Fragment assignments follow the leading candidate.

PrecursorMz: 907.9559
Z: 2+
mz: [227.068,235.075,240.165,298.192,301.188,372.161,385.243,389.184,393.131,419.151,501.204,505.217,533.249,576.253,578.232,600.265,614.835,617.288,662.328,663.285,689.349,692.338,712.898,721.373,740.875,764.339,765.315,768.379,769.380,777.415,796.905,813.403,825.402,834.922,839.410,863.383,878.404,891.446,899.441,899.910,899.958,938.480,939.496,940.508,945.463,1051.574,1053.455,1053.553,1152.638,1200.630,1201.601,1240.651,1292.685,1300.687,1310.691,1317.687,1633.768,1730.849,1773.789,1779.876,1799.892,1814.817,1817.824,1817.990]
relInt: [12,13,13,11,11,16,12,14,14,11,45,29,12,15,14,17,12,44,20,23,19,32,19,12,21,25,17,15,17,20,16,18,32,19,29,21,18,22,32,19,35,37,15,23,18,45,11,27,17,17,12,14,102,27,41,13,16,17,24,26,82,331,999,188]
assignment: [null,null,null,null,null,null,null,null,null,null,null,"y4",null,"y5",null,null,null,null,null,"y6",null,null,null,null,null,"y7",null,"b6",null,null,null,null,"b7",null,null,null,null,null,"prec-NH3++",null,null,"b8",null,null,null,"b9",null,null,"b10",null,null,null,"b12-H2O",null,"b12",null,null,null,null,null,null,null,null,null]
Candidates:
1. SHLTDK[+86.0368]GILTSALEDE [0.40]
2. none of these [0.60]

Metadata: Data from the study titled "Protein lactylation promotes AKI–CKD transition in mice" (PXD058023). Sample from Mus musculus. enzyme=trypsin. The peptides were measured on timsTOF Pro. Charge deconvolution was applied to those fragments whose charge was readable.